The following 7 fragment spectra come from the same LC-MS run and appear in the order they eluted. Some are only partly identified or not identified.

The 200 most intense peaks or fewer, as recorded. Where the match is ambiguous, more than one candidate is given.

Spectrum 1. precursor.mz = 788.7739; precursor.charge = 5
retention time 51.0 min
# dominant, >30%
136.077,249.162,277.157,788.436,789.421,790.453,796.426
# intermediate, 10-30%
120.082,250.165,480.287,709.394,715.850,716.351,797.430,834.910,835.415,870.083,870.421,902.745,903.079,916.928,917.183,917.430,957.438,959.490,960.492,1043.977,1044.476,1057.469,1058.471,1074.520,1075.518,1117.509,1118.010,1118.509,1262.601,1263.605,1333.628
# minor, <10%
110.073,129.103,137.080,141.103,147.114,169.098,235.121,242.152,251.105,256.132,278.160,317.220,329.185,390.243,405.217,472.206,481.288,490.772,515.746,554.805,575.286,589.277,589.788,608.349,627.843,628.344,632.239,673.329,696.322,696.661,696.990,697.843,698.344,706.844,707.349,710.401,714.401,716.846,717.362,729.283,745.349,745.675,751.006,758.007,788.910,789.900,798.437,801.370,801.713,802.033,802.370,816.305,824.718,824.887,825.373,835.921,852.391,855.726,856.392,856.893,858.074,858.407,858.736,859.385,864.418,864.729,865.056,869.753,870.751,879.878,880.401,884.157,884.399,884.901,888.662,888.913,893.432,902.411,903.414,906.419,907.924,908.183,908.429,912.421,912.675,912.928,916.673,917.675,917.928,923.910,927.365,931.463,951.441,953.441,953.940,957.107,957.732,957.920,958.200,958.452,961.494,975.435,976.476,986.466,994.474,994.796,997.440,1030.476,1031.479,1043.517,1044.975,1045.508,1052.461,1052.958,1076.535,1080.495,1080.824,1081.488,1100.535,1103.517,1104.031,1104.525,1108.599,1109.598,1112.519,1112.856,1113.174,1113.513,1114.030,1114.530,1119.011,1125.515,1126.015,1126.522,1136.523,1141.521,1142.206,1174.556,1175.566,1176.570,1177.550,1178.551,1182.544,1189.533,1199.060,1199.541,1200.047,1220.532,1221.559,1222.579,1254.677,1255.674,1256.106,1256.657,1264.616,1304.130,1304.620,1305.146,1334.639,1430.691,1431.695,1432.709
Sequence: LYLQSPHSYEDPYFDDRVHFPASTDYSTQYGLK 0.99
Intensity explained: 44%
Species: Homo sapiens
Order taken from the database: L1-Y2, P6-D11, P12-F14, D15-F20, G31-L32
Interpreted peaks: 249.162 a2 | 136.077 imm Y | 277.157 b2 | 796.426 y7 | 715.850 y13++ | 959.490 y8 | 716.351 y13++ iso1 | 1262.601 y11 | 1074.520 y9 | 250.165 a2 iso1 | 120.082 imm F | 709.394 y6 | 960.492 y8 iso1 | 797.430 y7 iso1 | 870.083 b21+++ iso1 | 1075.518 y9 iso1 | 1263.605 y11 iso1 | 870.421 b21+++ iso2 | 480.287 y4 | 1333.628 b11 | 1430.691 y13 | 1175.566 y10 | 869.753 b21+++ | 472.206 PASTD internal | 110.073 imm H | 242.152 LQ internal | 1176.570 y10 iso1 | 1431.695 y13 iso1 | 317.220 y3 | 278.160 b2 iso1 | 716.846 y13++ iso2 | 1334.639 b11 iso1 | 137.080 imm Y iso1 | 169.098 PA internal | 706.844 y13-H2O++ | 147.114 y1 | 870.751 b21+++ iso3 | 235.121 PH internal | 961.494 y8 iso2 | 710.401 y6 iso1 | 141.103 PA-CO internal | 1304.130 y22++ | 329.185 LQS internal | 256.132 PAS internal | 1112.519 y28+++ | 251.105 SY internal | 1112.856 y28+++ iso1 | 129.103 y1-H2O | 608.349 y5 | 390.243 b3 | 1141.521 y29+++ | 1264.616 y11 iso2 | 1100.535 y19++ | 707.349 y13-H2O++ iso1 | 798.437 y7 iso2 | 405.217 YLQ internal | 481.288 y4 iso1 | 1432.709 y13 iso2 | 893.432 b22+++

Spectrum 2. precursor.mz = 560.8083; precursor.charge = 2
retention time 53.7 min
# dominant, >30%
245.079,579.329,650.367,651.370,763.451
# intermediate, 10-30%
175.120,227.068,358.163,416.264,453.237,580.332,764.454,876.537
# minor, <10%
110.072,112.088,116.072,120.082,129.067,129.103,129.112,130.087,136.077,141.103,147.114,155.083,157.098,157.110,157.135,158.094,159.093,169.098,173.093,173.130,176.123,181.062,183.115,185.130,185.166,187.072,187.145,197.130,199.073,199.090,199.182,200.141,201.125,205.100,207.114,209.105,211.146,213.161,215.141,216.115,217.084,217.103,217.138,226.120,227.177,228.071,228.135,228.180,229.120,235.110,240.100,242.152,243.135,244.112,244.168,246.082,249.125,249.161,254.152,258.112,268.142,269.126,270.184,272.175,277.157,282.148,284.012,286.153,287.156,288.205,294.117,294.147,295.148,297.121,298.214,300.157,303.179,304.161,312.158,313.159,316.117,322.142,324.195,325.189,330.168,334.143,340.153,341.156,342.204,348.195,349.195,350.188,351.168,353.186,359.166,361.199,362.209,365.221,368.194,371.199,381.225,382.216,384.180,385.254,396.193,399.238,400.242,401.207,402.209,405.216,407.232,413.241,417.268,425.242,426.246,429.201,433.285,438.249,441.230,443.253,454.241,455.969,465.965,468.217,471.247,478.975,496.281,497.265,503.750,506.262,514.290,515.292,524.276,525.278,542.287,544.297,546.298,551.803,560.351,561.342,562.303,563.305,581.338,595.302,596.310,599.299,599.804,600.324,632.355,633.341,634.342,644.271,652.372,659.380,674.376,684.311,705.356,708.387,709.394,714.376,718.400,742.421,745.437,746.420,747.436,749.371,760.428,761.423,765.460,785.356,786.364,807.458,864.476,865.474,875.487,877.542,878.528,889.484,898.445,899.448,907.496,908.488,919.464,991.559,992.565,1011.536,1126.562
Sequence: Q[+0.9840]DLLAYLQR 0.99
Intensity explained: 76%
Order taken from the database: none
Interpreted peaks: 650.367 y5 | 579.329 y4 | 763.451 y6 | 651.370 y5 iso1 | 245.079 b2 | 358.163 b3 | 416.264 y3 | 764.454 y6 iso1 | 580.332 y4 iso1 | 175.120 y1 | 227.068 b2-H2O | 876.537 y7 | 453.237 b4-H2O | 340.153 b3-H2O | 303.179 y2 | 157.135 LA-CO internal | 286.153 y2-NH3 | 877.542 y7 iso1 | 199.182 LL-CO internal | 217.084 a2 | 524.276 b5-H2O | 185.130 LA internal | 227.177 LL internal | 417.268 y3 iso1 | 246.082 b2 iso1 | 136.077 imm Y | 652.372 y5 iso2 | 765.460 y6 iso2 | 633.341 y5-NH3 | 399.238 y3-NH3 | 359.166 b3 iso1 | 229.120 DL internal | 201.125 DL-CO internal | 235.110 AY internal | 991.559 y8 | 454.241 b4-H2O iso1 | 330.168 a3 | 581.338 y4 iso2 | 348.195 LAY internal | 443.253 a4 | 242.152 LQ internal | 342.204 DLL internal | 471.247 b4 | 413.241 DLLA internal | 992.565 y8 iso1 | 158.094 y1-NH3 | 634.342 y5-NH3 iso1 | 341.156 b3-H2O iso1 | 525.278 b5-H2O iso1 | 542.287 b5 | 207.114 AY-CO internal | 228.071 b2-H2O iso1 | 514.290 a5 | 249.161 YL-CO internal | 298.214 LLA internal | 277.157 YL internal | 176.123 y1 iso1 | 746.420 y6-NH3 | 112.088 imm R-NH3 | 405.216 YLQ internal | 157.110 y1-H2O | 400.242 y3-NH3 iso1 | 515.292 a5 iso1 | 705.356 b6 | 228.180 LL internal iso1 | 349.195 LAY internal iso1 | 496.281 y8++ | 287.156 y2-NH3 iso1 | 551.803 precursor-H2O++

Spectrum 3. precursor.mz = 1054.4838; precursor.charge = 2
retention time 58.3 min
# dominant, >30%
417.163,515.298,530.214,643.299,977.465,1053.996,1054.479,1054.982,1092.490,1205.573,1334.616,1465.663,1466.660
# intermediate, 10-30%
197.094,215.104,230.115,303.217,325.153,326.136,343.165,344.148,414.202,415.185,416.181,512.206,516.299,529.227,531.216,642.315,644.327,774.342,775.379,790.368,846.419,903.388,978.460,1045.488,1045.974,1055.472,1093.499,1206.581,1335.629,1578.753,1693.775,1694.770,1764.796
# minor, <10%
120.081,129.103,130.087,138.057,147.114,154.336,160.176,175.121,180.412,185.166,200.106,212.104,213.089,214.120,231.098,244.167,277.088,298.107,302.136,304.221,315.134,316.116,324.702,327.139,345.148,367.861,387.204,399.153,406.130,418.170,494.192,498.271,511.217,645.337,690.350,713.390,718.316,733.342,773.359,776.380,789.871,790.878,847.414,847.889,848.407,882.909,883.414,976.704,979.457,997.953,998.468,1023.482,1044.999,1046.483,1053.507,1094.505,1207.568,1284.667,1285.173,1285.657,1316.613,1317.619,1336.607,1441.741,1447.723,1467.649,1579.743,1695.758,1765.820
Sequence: [+43.0058]-ATQADLMELDMAMEPDRK 0.99
Intensity explained: 67%
Species: Homo sapiens
Order taken from the database: A1-Q3, P15-D16
Interpreted peaks: 1054.982 precursor++ iso1 | 1054.479 precursor++ | 515.298 y4 | 530.214 b5 | 643.299 b6 | 1334.616 y11 | 1465.663 y12 | 1205.573 y10 | 1092.490 y9 | 1466.660 y12 iso1 | 977.465 y8 | 644.327 y5 | 775.379 y6 | 303.217 y2 | 1335.629 y11 iso1 | 1206.581 y10 iso1 | 846.419 y7 | 1093.499 y9 iso1 | 516.299 y4 iso1 | 512.206 b5-H2O | 416.181 TQAD internal | 1045.974 precursor-NH3++ | 1694.770 y14 iso1 | 1764.796 y15 | 790.368 y13++ iso1 | 1045.488 precursor-H2O++ | 903.388 b8 | 774.342 b7 | 531.216 b5 iso1 | 1693.775 y14 | 1578.753 y13 | 230.115 TQ internal | 1579.743 y13 iso1 | 776.380 y6 iso1 | 789.871 y13++ | 883.414 y15++ iso1 | 998.468 b9-H2O | 213.089 PD internal | 129.103 y1-H2O | 1046.483 precursor-NH3++ iso1 | 1317.619 y11-H2O iso1 | 1316.613 y11-H2O | 315.134 QAD internal | 1094.505 y9 iso2 | 733.342 y12++ | 882.909 y15++ | 498.271 y4-NH3 | 304.221 y2 iso1 | 212.104 TQ-H2O internal | 200.106 QA internal | 147.114 y1 | 130.087 y1-NH3

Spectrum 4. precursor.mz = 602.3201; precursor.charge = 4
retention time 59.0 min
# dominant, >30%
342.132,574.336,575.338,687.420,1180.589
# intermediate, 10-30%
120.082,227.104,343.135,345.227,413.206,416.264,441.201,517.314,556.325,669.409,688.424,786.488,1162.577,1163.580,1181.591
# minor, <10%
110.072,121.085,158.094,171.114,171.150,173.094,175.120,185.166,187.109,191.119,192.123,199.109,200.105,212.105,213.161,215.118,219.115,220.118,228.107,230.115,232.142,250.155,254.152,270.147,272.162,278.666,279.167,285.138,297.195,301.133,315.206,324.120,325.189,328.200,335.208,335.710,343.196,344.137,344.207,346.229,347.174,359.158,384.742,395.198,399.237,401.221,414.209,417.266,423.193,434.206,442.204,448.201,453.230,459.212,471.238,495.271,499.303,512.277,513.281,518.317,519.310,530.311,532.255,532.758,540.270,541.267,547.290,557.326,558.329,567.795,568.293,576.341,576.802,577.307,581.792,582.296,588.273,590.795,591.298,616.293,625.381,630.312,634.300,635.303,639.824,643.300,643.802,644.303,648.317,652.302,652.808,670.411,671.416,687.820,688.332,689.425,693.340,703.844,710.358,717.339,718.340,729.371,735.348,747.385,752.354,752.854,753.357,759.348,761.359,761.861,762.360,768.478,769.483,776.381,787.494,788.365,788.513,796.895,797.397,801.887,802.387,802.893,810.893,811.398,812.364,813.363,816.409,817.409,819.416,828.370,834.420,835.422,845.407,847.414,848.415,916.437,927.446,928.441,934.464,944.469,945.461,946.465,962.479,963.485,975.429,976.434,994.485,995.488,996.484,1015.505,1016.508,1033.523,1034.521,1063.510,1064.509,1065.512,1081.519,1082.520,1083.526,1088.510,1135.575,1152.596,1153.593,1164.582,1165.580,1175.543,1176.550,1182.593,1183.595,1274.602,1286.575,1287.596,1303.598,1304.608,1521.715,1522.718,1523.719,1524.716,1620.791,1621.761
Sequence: FAQSLYHFSVPEDVVLGTAIGR 0.99
Intensity explained: 87%
Species: Homo sapiens
Order taken from the database: F1-A2, P11-E12
Interpreted peaks: 574.336 y6 | 342.132 PED internal | 687.420 y7 | 575.338 y6 iso1 | 1180.589 b10 | 669.409 y7-H2O | 1162.577 b10-H2O | 556.325 y6-H2O | 1181.591 b10 iso1 | 120.082 imm F | 517.314 y5 | 688.424 y7 iso1 | 1163.580 b10-H2O iso1 | 343.135 PED internal iso1 | 441.201 VPED internal | 416.264 y4 | 345.227 y3 | 227.104 PE internal | 786.488 y8 | 413.206 SVPE internal | 191.119 a2 | 670.411 y7-H2O iso1 | 1182.593 b10 iso2 | 557.326 y6-H2O iso1 | 1081.519 b9 | 1164.582 b10-H2O iso2 | 335.208 y7-H2O++ | 219.115 b2 | 1521.715 b13 | 1522.718 b13 iso1 | 175.120 y1 | 232.142 y2 | 768.478 y8-H2O | 576.341 y6 iso2 | 994.485 b8 | 761.861 b13++ iso1 | 518.317 y5 iso1 | 761.359 b13++ | 185.166 VL-CO internal | 1082.520 b9 iso1 | 278.666 y6-H2O++ | 1063.510 b9-H2O | 787.494 y8 iso1 | 347.174 b3 | 847.414 b7 | 1064.509 b9-H2O iso1 | 212.105 GTA-H2O internal | 199.109 PE-CO internal | 689.425 y7 iso2 | 442.204 VPED internal iso1 | 752.854 b13-NH3++ | 752.354 b13-H2O++ | 1523.719 b13 iso2 | 995.488 b8 iso1 | 769.483 y8-H2O iso1 | 802.387 b14-NH3++ | 344.137 PED internal iso2 | 328.200 y3-NH3 | 417.266 y4 iso1 | 335.710 y7-H2O++ iso1 | 762.360 b13++ iso2 | 414.209 SVPE internal iso1 | 540.270 PEDVV internal | 215.118 y2-NH3 | 581.792 b10-H2O++ | 187.109 SV internal | 1152.596 a10 | 346.229 y3 iso1 | 801.887 b14-H2O++ | 158.094 y1-NH3 | 213.161 VL internal | 848.415 b7 iso1 | 811.398 b14++ iso1 | 532.255 b9-H2O++ | 1183.595 b10 iso3 | 250.155 y5-H2O++ | 324.120 PED-H2O internal | 121.085 imm F iso1 | 671.416 y7-H2O iso2 | 810.893 b14++ | 582.296 b10-H2O++ iso1 | 171.114 LG internal | 1153.593 a10 iso1 | 110.072 imm H | 230.115 GTA internal | 532.758 b9-H2O++ iso1 | 1083.526 b9 iso2 | 590.795 b10++ | 547.290 b5 | 254.152 LGT-H2O internal | 802.893 b14-NH3++ iso1 | 499.303 y5-H2O | 1165.580 b10-H2O iso3 | 558.329 y6-H2O iso2 | 279.167 y6-H2O++ iso1 | 228.107 PE internal iso1 | 384.742 y8-H2O++ | 710.358 b6 | 753.357 b13-NH3++ iso1 | 1065.512 b9-H2O iso2 | 434.206 b4 | 996.484 b8 iso2 | 285.138 HF internal | 819.416 a7 | 173.094 TA internal | 591.298 b10++ iso1 | 192.123 a2 iso1 | 220.118 b2 iso1 | 1524.716 b13 iso3 | 471.238 HFSV internal | 448.201 YHF internal | 399.237 y4-NH3 | 703.844 b12++ | 200.105 AQ internal | 272.162 LGT internal | 1620.791 b14 | 301.133 YH internal

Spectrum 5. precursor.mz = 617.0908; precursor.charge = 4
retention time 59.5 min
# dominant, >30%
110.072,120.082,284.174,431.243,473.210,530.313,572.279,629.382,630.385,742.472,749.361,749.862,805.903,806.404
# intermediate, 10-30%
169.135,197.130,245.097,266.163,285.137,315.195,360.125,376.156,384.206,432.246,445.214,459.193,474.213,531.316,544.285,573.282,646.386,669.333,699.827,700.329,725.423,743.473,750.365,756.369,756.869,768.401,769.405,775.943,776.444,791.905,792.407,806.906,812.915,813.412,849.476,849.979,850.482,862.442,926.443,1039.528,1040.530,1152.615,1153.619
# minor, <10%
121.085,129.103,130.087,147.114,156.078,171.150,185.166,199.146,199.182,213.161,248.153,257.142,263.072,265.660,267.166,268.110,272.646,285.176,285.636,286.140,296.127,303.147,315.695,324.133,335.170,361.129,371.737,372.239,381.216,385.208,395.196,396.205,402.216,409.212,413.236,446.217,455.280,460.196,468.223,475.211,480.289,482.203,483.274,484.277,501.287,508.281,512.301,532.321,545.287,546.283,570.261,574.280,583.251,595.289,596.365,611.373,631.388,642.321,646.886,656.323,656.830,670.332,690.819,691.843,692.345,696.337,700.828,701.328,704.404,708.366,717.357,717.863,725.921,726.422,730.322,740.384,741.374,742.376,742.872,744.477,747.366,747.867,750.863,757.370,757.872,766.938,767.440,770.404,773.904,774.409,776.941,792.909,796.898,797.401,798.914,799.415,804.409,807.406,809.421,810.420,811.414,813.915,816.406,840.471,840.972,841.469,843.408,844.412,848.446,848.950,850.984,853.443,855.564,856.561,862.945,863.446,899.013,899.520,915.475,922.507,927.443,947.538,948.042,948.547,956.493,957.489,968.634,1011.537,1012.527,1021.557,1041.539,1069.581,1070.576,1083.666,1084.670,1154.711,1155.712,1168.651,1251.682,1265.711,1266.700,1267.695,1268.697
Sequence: VPM[+15.9949]DIPVFTGTHADLLIVVFHK 0.95
Intensity explained: 73%
Species: Homo sapiens
Order taken from the database: V1-P2, M3-D4, G10-T11
Interpreted peaks: 572.279 b5 | 629.382 y5 | 530.313 y4 | 120.082 imm F | 473.210 PM[+15.9949]DI internal | 431.243 y3 | 284.174 y2 | 749.361 b14++ | 742.472 y6 | 110.072 imm H | 749.862 b14++ iso1 | 805.903 b15++ | 630.385 y5 iso1 | 806.404 b15++ iso1 | 285.137 FH internal | 573.282 b5 iso1 | 360.125 PM[+15.9949]D internal | 544.285 a5 | 849.476 y15++ | 266.163 y2-H2O | 849.979 y15++ iso1 | 768.401 b7 | 531.316 y4 iso1 | 775.943 y14++ | 459.193 b4 | 776.444 y14++ iso1 | 743.473 y6 iso1 | 750.365 b14++ iso2 | 806.906 b15++ iso2 | 384.206 VFH internal | 169.135 a2 | 474.213 PM[+15.9949]DI internal iso1 | 669.333 b6 | 432.246 y3 iso1 | 850.482 y15++ iso2 | 245.097 PM[+15.9949] internal | 862.442 b16++ | 725.423 y13++ | 197.130 b2 | 376.156 M[+15.9949]DI internal | 769.405 b7 iso1 | 646.386 y11++ | 315.195 y5++ | 185.166 IV-CO internal | 862.945 b16++ iso1 | 483.274 VVFH internal | 574.280 b5 iso2 | 776.941 y14++ iso2 | 1154.711 y10 | 807.406 b15++ iso3 | 1083.666 y9 | 371.737 y6++ | 725.921 y13++ iso1 | 508.281 b5-CH4SO | 863.446 b16++ iso2 | 948.042 y17++ iso1 | 257.142 FH-CO internal | 646.886 y11++ iso1 | 147.114 y1 | 263.072 M[+15.9949]D internal | 545.287 a5 iso1 | 631.388 y5 iso2 | 750.863 b14++ iso3 | 285.176 y2 iso1 | 129.103 y1-H2O | 948.547 y17++ iso2 | 840.972 y15-H2O++ iso1 | 171.150 VV-CO internal | 286.140 FH internal iso1 | 947.538 y17++ | 840.471 y15-H2O++ | 1155.712 y10 iso1 | 726.422 y13++ iso2 | 1084.670 y9 iso1 | 413.236 y3-H2O | 512.301 y4-H2O | 797.401 b15-H2O++ iso1 | 361.129 PM[+15.9949]D internal iso1 | 213.161 IV internal | 691.843 b13++ | 766.938 y14-H2O++ | 460.196 b4 iso1 | 121.085 imm F iso1 | 670.332 b6 iso1 | 656.323 b12++ | 767.440 y14-H2O++ iso1 | 796.898 b15-H2O++ | 265.660 y4++ | 853.443 b16-H2O++ | 315.695 y5++ iso1 | 130.087 y1-NH3 | 770.404 b7 iso2 | 841.469 y15-H2O++ iso2 | 267.166 y2-H2O iso1 | 395.196 b4-CH4SO | 744.477 y6 iso2 | 532.321 y4 iso2 | 692.345 b13++ iso1 | 372.239 y6++ iso1 | 850.984 y15++ iso3 | 385.208 VFH internal iso1 | 899.520 y16++ iso1 | 324.133 HAD internal | 968.634 y8 | 656.830 b12++ iso1 | 484.277 VVFH internal iso1 | 704.404 b7-CH4SO | 199.146 VV internal | 570.261 PM[+15.9949]DIP internal | 899.013 y16++ | 915.475 b8

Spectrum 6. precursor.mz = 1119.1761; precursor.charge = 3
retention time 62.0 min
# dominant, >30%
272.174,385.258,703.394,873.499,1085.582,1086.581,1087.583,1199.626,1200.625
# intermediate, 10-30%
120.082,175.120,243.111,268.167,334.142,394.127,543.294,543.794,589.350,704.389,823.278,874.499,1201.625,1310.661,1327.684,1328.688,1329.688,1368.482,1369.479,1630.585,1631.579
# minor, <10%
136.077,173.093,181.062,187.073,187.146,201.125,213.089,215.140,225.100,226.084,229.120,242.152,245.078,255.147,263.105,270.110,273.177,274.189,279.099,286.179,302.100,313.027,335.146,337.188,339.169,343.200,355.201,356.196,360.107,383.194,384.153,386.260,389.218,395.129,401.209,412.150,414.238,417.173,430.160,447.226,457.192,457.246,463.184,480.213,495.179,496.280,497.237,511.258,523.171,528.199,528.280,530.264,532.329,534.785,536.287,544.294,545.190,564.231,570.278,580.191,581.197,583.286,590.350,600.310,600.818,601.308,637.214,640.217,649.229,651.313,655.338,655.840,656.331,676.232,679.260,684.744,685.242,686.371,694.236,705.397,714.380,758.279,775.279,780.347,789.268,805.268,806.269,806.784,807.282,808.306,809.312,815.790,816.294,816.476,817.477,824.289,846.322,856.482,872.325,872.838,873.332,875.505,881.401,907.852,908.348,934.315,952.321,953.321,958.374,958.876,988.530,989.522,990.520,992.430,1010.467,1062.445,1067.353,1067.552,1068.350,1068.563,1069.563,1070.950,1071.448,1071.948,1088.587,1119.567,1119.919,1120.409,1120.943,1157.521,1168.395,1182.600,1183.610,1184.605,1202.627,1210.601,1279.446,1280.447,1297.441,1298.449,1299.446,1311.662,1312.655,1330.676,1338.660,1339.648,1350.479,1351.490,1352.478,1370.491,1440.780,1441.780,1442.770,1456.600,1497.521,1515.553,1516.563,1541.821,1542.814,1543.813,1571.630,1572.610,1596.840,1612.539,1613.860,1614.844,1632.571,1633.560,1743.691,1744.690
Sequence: YDDEGGGEEDTEAFDIATLQNPDGINGFLPR 0.50 / YDDEGGGEEDTEAFDIATLQNPDGINGFIPR 0.50
Mass alone cannot separate the I and L versions.
Interpreted peaks under the best match: 1085.582 y10 | 1086.581 y10 iso1 | 272.174 y2 | 1199.626 y11 | 1200.625 y11 iso1 | 873.499 y8 | 703.394 y6 | 385.258 y3 | 1087.583 y10 iso2 | 1328.688 y12 iso1 | 874.499 y8 iso1 | 1327.684 y12 | 589.350 y5 | 543.294 y10++ | 1631.579 b15 iso1 | 1630.585 b15 | 543.794 y10++ iso1 | 1368.482 b13 | 1201.625 y11 iso2 | 120.082 imm F | 1310.661 y12-NH3 | 394.127 b3 | 823.278 b8 | 268.167 IAT-H2O internal | 175.120 y1 | 243.111 QN internal | 1369.479 b13 iso1 | 1329.688 y12 iso2 | 334.142 AFD internal | 988.530 y9 | 523.171 b4 | 1297.441 b12 | 1311.662 y12-NH3 iso1 | 136.077 imm Y | 273.177 y2 iso1 | 270.110 PDG internal | 263.105 FD internal | 356.196 LQN internal | 242.152 LQ internal | 590.350 y5 iso1 | 1088.587 y10 iso3 | 383.194 PDGI internal | 1298.449 b12 iso1 | 187.146 TL-CO internal | 1068.563 y10-NH3 | 1067.353 b10 | 1632.571 b15 iso2 | 255.147 y2-NH3 | 386.260 y3 iso1 | 215.140 TL internal | 201.125 DI-CO internal | 875.505 y8 iso2 | 952.321 b9 | 1441.780 y13 iso1 | 544.294 y10++ iso2 | 1350.479 b13-H2O | 1515.553 b14 | 1542.814 y14 iso1 | 805.268 b8-H2O | 953.321 b9 iso1 | 343.200 TLQ internal | 229.120 DI internal | 655.840 y12-H2O++ iso1 | 816.476 y7 | 824.289 b8 iso1 | 1440.780 y13 | 1541.821 y14 | 1312.655 y12-NH3 iso2 | 1068.350 b10 iso1 | 532.329 y4 | 1182.600 y11-NH3 | 1202.627 y11 iso3 | 1370.491 b13 iso2 | 213.089 PD internal | 245.078 DE internal | 600.818 y11++ iso1 | 1516.563 b14 iso1 | 1183.610 y11-NH3 iso1 | 655.338 y12-H2O++ | 1351.490 b13-H2O iso1 | 1299.446 b12 iso2 | 497.237 PDGIN internal | 495.179 a4 | 1168.395 b11 | 580.191 b5 | 279.099 b2 | 1069.563 y10-NH3 iso1 | 637.214 b6 | 360.107 DDE internal | 1543.813 y14 iso2 | 457.246 TLQN internal | 934.315 b9-H2O | 463.184 EAFD internal | 600.310 y11++ | 414.238 ATLQ internal | 534.785 y10-NH3++ | 694.236 b7 | 302.100 DEG internal | 401.209 DIAT internal | 187.073 EG internal | 173.093 AT internal | 806.269 b8-H2O iso1 | 676.232 b7-H2O | 817.477 y7 iso1 | 335.146 AFD internal iso1 | 395.129 b3 iso1 | 447.226 AFDI internal | 856.482 y8-NH3 | 286.179 IAT internal | 384.153 NPDG internal | 686.371 y6-NH3 | 581.197 b5 iso1 | 1184.605 y11-NH3 iso2

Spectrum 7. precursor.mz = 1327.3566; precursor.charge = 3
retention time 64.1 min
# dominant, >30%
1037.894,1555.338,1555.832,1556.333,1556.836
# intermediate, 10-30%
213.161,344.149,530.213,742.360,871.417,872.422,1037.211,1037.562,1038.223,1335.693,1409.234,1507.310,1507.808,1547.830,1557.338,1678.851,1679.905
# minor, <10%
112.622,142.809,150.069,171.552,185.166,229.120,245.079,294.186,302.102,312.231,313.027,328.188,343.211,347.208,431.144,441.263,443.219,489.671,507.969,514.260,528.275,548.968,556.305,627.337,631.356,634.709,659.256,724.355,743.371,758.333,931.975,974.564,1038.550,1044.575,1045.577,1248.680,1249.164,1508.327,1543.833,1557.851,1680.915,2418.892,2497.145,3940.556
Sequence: IVVEDADEPPVFSSPTYLLEVHENAALNSVIGQVTAR 0.90
Intensity explained: 58%
Species: Homo sapiens
Order taken from the database: I1-V2, P9-V21, H22-L27, N28-I31, G32-V34, T35-R37
Interpreted peaks: 1555.832 y29++ iso1 | 1556.333 y29++ iso2 | 1556.836 y29++ iso3 | 1555.338 y29++ | 213.161 b2 | 742.360 b7 | 871.417 b8 | 344.149 VED internal | 1679.905 y16 | 872.422 b8 iso1 | 312.231 b3 | 631.356 y6 | 431.144 EDAD internal | 1680.915 y16 iso1 | 1044.575 y10 | 185.166 a2 | 627.337 b6 | 556.305 b5 | 1045.577 y10 iso1 | 441.263 b4 | 724.355 b7-H2O | 294.186 PPV internal | 347.208 y3 | 302.102 DAD internal | 443.219 VVED internal | 328.188 VVE internal

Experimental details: The biological material was derived from Homo sapiens. Digestion was done with trypsin. Fragmentation: HCD.